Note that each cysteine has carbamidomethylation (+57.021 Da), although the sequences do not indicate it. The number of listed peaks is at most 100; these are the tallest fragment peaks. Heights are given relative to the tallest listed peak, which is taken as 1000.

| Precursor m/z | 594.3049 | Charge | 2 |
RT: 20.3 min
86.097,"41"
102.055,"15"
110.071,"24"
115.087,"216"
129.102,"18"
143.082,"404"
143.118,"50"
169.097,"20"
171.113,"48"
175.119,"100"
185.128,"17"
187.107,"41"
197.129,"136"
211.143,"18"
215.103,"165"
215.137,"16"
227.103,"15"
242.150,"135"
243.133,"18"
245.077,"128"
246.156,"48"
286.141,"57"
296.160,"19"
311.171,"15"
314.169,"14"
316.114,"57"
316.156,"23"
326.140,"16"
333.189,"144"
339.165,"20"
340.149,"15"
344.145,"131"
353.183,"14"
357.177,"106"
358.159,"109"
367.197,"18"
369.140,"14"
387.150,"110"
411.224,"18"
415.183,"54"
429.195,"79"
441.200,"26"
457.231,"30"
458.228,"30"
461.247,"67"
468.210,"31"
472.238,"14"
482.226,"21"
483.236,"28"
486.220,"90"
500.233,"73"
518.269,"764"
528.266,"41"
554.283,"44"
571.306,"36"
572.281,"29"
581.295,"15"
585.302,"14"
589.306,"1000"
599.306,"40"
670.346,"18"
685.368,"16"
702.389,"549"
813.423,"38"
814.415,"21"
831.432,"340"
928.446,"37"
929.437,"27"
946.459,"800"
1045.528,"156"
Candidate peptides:
  AAVDELAGQSAR (confident)
Modifications: none
Formula: C48H82N16O19
Explained intensity: 89%
Cleavages seen: 10 of 11
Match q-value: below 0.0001
From protein: Aspartate-semialdehyde dehydrogenase (GPY51_20400, A0A6L9JP97)
Taxon: Photorhabdus laumondii
Peaks accounted for:
mz,ion
86.097,immonium L/I
102.055,immonium E
115.087,a2
143.082,b2
143.118,int AV-CO
171.113,int AV
175.119,y1
185.128,int LA
187.107,int VD-CO
215.103,int VD
215.137,int EL-CO
242.150,b3
243.133,int EL
245.077,int DE
246.156,y2
286.141,int AVD
296.160,int ELA-H2O
314.169,int ELA
326.140,int VDE-H2O
333.189,y3
339.165,b4-H2O
340.149,int DEL-H2O
344.145,int VDE
357.177,b4
358.159,int DEL
415.183,int AVDE
429.195,int DELA
457.231,int VDEL
458.228,a5
461.247,y4
468.210,b5-H2O
486.220,b5
518.269,y5
571.306,a6
572.281,y6-NH3
581.295,b6-H2O
585.302,parent-H2O²⁺
589.306,y6
599.306,b6
670.346,b7
685.368,y7-NH3
702.389,y7
813.423,y8-H2O
814.415,y8-H2O isotope
831.432,y8
928.446,y9-H2O
929.437,y9-NH3
946.459,y9
1045.528,y10

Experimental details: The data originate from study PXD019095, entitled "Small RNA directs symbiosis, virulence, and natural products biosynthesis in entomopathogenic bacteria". The sample material stems from Photorhabdus laumondii. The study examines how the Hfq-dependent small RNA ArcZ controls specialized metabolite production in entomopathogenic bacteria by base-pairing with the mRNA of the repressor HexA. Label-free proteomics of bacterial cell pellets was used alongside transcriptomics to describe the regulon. enzyme=trypsin. Instrument | Q Exactive.